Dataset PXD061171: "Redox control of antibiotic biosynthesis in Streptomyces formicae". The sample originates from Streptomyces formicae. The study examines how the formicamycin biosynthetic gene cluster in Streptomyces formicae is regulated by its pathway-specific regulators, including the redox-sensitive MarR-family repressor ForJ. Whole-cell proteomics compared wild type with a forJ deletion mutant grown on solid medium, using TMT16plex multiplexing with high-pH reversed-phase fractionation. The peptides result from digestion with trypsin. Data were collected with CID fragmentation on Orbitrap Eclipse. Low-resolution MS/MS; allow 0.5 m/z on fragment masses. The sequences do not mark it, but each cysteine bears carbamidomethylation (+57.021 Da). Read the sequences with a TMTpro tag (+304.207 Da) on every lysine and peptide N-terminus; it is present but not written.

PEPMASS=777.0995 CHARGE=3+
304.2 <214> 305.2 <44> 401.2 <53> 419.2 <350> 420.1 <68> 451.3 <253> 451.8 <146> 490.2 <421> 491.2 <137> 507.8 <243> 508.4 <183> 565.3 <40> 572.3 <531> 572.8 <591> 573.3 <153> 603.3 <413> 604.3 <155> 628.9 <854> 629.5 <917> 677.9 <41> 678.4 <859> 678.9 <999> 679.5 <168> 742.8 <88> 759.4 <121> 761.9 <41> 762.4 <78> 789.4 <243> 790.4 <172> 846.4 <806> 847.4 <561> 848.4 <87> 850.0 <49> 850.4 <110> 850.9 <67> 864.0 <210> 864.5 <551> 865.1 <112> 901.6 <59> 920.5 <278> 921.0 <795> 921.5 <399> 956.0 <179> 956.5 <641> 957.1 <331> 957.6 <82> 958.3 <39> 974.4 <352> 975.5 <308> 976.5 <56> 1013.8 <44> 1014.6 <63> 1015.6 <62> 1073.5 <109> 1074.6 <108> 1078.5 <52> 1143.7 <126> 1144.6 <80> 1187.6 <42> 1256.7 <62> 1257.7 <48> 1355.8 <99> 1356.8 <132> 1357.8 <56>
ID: QAVLNALELVQGWLADER
ID confidence: almost certain
Modified residues: only the fixed ones
Chemical formula: C98[13C]7H170N26[15N]2O31
Theoretical neutral mass: 2328.2762 Da
Precursor mass error: +0.2 ppm
Bond coverage: 12 of 17
Source protein: Malonyl CoA-acyl carrier protein transacylase (KY5_7337, A0A291QLM9)
Location: 4496-4513
Organism: Streptomyces formicae
Neutral mass: 2328.277 Da
Identified fragments: 304.2 = y2, 419.2 = y3, 490.2 = y4, 603.3 = y5, 789.4 = y6, 846.4 = y7, 974.4 = y8, 1073.5 = y9, 901.6 = b6, 451.3 = b6++, 1014.6 = b7, 507.8 = b7++, 1143.7 = b8, 1256.7 = b9, 628.9 = b9++, 1355.8 = b10, 678.9 = b10++, 742.8 = b11++, 921.0 = b14++, 956.5 = b15++, 1013.8 = b16++, 1078.5 = b17++, 401.2 = y3-H2O, 761.9 = b12-H2O++, 864.0 = y15++ or b13++, 420.1 = y3 M+1, 491.2 = y4 M+1, 604.3 = y5 M+1, 847.4 = y7 M+1, 1144.6 = b8 M+1, 1257.7 = b9 M+1